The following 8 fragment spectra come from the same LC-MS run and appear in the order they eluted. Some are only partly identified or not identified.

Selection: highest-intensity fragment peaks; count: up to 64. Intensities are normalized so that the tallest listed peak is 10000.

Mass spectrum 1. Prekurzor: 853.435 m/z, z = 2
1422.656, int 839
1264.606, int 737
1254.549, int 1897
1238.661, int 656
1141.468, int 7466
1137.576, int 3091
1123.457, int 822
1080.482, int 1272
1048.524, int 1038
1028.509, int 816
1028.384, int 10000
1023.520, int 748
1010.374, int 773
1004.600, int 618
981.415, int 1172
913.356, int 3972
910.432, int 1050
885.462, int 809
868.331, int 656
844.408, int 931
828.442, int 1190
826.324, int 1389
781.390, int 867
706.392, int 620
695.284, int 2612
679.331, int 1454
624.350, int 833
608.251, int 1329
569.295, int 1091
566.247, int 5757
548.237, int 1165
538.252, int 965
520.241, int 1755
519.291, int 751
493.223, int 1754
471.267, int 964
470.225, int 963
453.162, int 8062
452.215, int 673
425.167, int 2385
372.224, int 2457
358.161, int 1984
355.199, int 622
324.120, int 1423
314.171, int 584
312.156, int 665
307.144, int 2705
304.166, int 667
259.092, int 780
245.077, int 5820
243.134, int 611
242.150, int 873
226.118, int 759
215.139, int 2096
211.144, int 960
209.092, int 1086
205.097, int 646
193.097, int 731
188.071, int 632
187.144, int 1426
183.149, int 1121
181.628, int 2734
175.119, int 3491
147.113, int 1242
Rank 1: DSGPLVPLHYLGFGYA
Conf.: low
Annotated peaks: 452.215 (b5-H2O), 470.225 (b5), 569.295 (b6), 1137.576 (y10)

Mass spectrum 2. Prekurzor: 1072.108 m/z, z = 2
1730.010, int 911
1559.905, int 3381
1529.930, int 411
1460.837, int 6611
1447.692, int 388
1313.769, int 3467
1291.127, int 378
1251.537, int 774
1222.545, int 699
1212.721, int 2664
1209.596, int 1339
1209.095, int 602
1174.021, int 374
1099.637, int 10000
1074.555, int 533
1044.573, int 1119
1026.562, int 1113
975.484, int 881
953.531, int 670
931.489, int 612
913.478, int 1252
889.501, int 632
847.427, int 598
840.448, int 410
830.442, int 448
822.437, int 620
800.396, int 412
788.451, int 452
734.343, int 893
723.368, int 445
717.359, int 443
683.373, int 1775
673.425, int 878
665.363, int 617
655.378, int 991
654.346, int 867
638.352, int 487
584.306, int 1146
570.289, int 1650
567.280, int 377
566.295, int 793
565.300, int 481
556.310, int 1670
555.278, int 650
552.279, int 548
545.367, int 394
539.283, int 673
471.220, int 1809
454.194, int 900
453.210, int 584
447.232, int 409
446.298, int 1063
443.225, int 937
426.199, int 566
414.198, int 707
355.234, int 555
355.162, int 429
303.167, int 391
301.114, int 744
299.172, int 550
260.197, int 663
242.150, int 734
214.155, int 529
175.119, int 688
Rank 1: LN[Deamidated]GQGLVFTLPLTDQVSVIK
Conf.: fairly high
Source protein: Splicing factor 3A subunit 1 (Sf3a1, G3I142) | Residues: 722-741 | Protein's organism: Cricetulus griseus
Annotated peaks: 260.197 (y2), 299.172 (internal QGL), 301.114 (internal N[Deamidated]GQ), 414.198 (b4), 443.225 (a5), 446.298 (y4), 453.210 (b5-H2O), 454.194 (b5-NH3), 471.220 (b5), 545.367 (y5), 555.278 (internal PLTDQ), 556.310 (a6), 566.295 (b6-H2O), 567.280 (b6-NH3), 584.306 (b6), 654.346 (internal PLTDQV), 655.378 (a7), 665.363 (b7-H2O), 673.425 (y6), 683.373 (b7), 788.451 (y7), 830.442 (b8), 889.501 (y8), 913.478 (b9-H2O), 931.489 (b9), 1026.562 (b10-H2O), 1044.573 (b10), 1099.637 (y10), 1212.721 (y11), 1313.769 (y12), 1460.837 (y13), 1559.905 (y14), 1730.010 (y16)

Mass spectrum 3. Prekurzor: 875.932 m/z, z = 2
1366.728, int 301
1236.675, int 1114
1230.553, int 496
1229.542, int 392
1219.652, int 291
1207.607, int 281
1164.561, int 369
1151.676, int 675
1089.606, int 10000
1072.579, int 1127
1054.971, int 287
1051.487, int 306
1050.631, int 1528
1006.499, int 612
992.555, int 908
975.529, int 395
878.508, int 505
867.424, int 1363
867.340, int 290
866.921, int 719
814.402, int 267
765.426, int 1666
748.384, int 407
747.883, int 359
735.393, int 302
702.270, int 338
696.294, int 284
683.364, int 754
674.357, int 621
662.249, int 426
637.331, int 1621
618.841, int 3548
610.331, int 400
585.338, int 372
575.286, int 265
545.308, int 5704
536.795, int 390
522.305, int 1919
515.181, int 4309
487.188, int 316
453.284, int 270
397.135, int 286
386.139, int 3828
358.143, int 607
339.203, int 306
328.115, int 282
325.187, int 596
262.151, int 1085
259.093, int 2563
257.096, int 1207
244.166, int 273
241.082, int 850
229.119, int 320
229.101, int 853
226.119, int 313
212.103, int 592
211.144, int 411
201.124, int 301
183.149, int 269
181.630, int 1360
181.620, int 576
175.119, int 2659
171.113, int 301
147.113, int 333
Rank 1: C[Pyro-carbamidomethyl]LEEFPNLKDFISR
Conf.: medium
Annotated peaks: 175.119 (y1), 201.124 (internal IS), 212.103 (internal PN), 229.101 (a2), 241.082 (internal EE-H2O), 257.096 (b2), 259.093 (internal EE), 262.151 (y2), 325.187 (internal PNL), 358.143 (a3), 386.139 (b3), 453.284 (internal PNLK), 487.188 (a4), 515.181 (b4), 522.305 (y4), 536.795 (y9-NH3^2), 545.308 (y9^2), 610.331 (y10-NH3^2), 618.841 (y10^2), 637.331 (y5), 662.249 (b5), 674.357 (y11-H2O^2), 683.364 (y11^2), 747.883 (y12^2), 748.384 (y12^2 M+1), 765.426 (y6), 866.921 (precursor-H2O^2), 867.424 (precursor-H2O^2 M+1), 878.508 (y7), 975.529 (y8-NH3), 992.555 (y8), 1072.579 (y9-NH3), 1089.606 (y9), 1219.652 (y10-NH3), 1229.542 (b10), 1230.553 (b10 M+1), 1236.675 (y10)

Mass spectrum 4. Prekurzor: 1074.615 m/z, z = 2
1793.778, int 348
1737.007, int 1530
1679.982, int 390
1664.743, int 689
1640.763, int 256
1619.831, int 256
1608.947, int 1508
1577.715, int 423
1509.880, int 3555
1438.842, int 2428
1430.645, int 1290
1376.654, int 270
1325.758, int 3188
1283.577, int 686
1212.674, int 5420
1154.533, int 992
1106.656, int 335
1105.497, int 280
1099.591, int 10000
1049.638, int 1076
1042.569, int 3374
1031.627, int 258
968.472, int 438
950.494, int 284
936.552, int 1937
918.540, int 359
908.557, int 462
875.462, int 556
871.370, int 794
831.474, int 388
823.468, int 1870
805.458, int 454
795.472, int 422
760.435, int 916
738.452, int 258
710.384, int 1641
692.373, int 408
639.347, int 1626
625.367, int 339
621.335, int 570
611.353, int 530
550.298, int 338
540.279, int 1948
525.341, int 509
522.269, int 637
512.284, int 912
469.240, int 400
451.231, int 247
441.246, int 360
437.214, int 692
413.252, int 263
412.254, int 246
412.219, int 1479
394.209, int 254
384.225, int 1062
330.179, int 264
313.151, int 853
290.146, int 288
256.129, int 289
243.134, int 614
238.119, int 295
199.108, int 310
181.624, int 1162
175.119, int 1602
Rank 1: PTGGVGAVALLIGPNAPLIFDR
Conf.: high
Annotated peaks: 175.119 (y1), 199.108 (b2), 238.119 (b3-H2O), 256.129 (b3), 290.146 (y2), 313.151 (b4), 384.225 (a5), 394.209 (b5-H2O), 412.219 (b5), 437.214 (y3), 441.246 (a6), 451.231 (b6-H2O), 469.240 (b6), 512.284 (a7), 522.269 (b7-H2O), 540.279 (b7), 550.298 (y4), 611.353 (a8), 621.335 (b8-H2O), 639.347 (b8), 692.373 (b9-H2O), 710.384 (b9), 760.435 (y6), 795.472 (a10), 805.458 (b10-H2O), 823.468 (b10), 831.474 (y7), 908.557 (a11), 918.540 (y18^2), 936.552 (b11), 1031.627 (b12-H2O), 1042.569 (y9), 1049.638 (b12), 1099.591 (y10), 1106.656 (b13), 1212.674 (y11), 1325.758 (y12), 1438.842 (y13), 1509.880 (y14), 1608.947 (y15), 1679.982 (y16), 1737.007 (y17)

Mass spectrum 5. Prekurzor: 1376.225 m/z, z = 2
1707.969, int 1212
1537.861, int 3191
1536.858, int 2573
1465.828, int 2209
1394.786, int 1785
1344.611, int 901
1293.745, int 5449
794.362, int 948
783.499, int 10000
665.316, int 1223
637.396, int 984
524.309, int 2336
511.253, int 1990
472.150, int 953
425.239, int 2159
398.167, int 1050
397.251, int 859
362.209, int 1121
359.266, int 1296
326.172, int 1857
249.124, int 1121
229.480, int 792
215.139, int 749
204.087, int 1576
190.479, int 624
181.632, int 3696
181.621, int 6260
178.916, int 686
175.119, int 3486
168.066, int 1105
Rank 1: TFITSDFMTGIAATPGNEIPVEVVLK picked at isotope +1
Conf.: fairly high
Annotated peaks: 215.139 (internal IT), 249.124 (b2), 326.172 (internal PVE), 359.266 (y3), 362.209 (b3), 398.167 (internal PGNE), 425.239 (internal PVEV), 511.253 (internal PGNEI), 524.309 (internal PVEVV), 637.396 (internal PVEVVL), 665.316 (b6), 783.499 (y7), 1293.745 (y12), 1394.786 (y13), 1465.828 (y14), 1536.858 (y15), 1537.861 (y15 M+1)

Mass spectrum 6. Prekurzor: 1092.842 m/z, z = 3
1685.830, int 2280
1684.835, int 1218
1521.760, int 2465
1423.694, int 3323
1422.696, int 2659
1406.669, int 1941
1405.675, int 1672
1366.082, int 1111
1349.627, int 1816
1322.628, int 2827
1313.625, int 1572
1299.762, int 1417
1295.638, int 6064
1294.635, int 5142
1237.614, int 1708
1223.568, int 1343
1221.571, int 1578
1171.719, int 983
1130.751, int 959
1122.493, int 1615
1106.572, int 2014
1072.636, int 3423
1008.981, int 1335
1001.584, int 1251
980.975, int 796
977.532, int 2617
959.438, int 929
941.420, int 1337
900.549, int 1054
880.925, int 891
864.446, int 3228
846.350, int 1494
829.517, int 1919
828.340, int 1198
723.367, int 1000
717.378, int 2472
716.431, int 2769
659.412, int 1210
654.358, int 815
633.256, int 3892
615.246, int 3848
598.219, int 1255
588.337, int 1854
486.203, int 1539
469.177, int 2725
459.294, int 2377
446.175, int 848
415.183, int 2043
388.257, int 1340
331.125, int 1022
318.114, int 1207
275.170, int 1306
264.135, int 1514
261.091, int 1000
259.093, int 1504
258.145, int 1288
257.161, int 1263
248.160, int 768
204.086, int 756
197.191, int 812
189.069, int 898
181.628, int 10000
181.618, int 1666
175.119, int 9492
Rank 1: GMEESVPTTDGSAESLYVQGMELFEEALQK picked at isotope +1
Conf.: high
Annotated peaks: 189.069 (b2), 257.161 (y2-H2O), 258.145 (y2-NH3), 275.170 (y2), 318.114 (b3), 331.125 (internal DGSA), 388.257 (y3), 415.183 (internal PTTD), 446.175 (internal QGME), 459.294 (y4), 588.337 (y5), 615.246 (b6-H2O), 633.256 (b6), 717.378 (y6), 864.446 (y7), 977.532 (y8), 1106.572 (y9), 1237.614 (y10), 1294.635 (y11), 1295.638 (y11 M+1), 1313.625 (y24-NH3^2), 1405.675 (y12-NH3), 1406.669 (y26-NH3^2), 1422.696 (y12), 1423.694 (y12 M+1), 1521.760 (y13), 1684.835 (y14), 1685.830 (y14 M+1)

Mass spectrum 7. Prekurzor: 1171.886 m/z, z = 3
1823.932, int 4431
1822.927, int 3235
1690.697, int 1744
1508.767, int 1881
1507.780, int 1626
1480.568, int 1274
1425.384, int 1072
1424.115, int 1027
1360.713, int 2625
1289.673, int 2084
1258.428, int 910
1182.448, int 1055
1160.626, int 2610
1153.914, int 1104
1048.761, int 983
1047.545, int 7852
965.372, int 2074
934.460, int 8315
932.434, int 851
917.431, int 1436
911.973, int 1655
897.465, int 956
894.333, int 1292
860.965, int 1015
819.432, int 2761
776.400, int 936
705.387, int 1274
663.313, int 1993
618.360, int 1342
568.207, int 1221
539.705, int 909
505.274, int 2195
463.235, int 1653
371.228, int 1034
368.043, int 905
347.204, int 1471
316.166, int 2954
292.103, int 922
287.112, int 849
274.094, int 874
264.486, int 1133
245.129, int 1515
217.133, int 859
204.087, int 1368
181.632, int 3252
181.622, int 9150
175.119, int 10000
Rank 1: SGMYEYYASEGQNPLPFAFAELIDNSLSATAR picked at isotope +1
Conf.: high
Annotated peaks: 175.119 (y1), 217.133 (internal PF-CO), 245.129 (internal PF), 316.166 (internal PFA), 347.204 (y3), 463.235 (internal PFAF), 505.274 (y5), 568.207 (b5), 618.360 (y6), 663.313 (internal PFAFAE), 705.387 (y7), 819.432 (y8), 894.333 (b7), 911.973 (y17^2), 917.431 (y9-NH3), 934.460 (y9), 965.372 (b8), 1047.545 (y10), 1160.626 (y11), 1289.673 (y12), 1360.713 (y13), 1480.568 (b13), 1507.780 (y14), 1690.697 (b15), 1822.927 (y17), 1823.932 (y17 M+1)

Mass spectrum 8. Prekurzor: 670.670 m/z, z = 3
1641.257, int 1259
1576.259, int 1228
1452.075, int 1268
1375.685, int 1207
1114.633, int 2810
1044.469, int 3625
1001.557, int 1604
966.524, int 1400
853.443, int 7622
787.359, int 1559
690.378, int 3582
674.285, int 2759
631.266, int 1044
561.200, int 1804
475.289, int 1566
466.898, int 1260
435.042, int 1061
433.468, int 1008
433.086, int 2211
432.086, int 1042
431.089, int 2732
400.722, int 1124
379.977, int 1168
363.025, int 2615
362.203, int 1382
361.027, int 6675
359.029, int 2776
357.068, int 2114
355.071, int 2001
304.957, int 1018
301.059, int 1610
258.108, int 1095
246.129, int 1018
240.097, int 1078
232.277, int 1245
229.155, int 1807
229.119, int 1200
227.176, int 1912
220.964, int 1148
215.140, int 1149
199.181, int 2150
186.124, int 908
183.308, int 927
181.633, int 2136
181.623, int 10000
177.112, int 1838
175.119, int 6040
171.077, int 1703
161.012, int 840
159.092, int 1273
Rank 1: N[Deamidated]MADQIIQEIYSQIQSK
Conf.: fairly high
Runners-up: NMADQ[Deamidated]IIQEIYSQIQSK (very low)
Too few site-determining ions to place the modification firmly.
Source protein: Transketolase (Tkt, G3GUU5) | Residues: 265-281 | Protein's organism: Cricetulus griseus
Annotated peaks (best match): 362.203 (y3), 475.289 (y4), 561.200 (b5), 674.285 (b6), 690.378 (y6), 787.359 (b7), 853.443 (y7), 966.524 (y8), 1044.469 (b9)

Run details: Organism of origin: Cricetulus griseus. Experimental condition: strain: CHO-K1GS (non-antibody producing); material: cell pellet; medium: CD FortiCHO with 4 mM L-glutamine; treatment: cycloheximide before harvest; dose: 100 µg/ml for 5 min; time: 96 h (exponential phase). The protein sample was treated with trypsin for digestion. Note that the data were acquired on Orbitrap Eclipse with HCD fragmentation.